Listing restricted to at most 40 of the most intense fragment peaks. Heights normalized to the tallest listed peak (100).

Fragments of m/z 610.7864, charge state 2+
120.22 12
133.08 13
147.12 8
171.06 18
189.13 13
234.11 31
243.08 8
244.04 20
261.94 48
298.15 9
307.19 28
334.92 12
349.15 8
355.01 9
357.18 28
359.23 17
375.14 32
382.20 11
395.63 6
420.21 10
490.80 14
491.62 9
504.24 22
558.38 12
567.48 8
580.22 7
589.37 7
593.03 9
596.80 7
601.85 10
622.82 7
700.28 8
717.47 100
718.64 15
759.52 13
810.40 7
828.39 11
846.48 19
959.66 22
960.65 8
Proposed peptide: C(cam)TLEPEALC(cam)K [confident]
Modifications: carbamidomethylation on C1 and carbamidomethylation on C9; Bonds covered: 6 of 9; Protein match: Nucleoside deaminase (KEC54_13805, A0AAX3WQL6); Location: 94-103; Species: Methylorubrum extorquens
What each peak is: 717.47 -> y6, 261.94 -> b2, 375.14 -> b3, 234.11 -> a2, 307.19 -> y2, 357.18 -> b3-H2O, 959.66 -> y8, 504.24 -> b4, 244.04 -> b2-H2O, 846.48 -> y7, 359.23 -> y6++, 718.64 -> y6 iso1, 133.08 -> a1, 828.39 -> y7-H2O, 601.85 -> precursor-H2O++, 420.21 -> y3, 960.65 -> y8 iso1, 147.12 -> y1, 700.28 -> y6-NH3

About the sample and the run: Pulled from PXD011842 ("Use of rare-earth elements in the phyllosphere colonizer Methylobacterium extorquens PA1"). Organism of origin: Methylorubrum extorquens PA1. Enzymatic digestion was performed using trypsin. MS instrument: Orbitrap Fusion | fragmentation: HCD. Expect fragment mass errors of up to 0.5 m/z.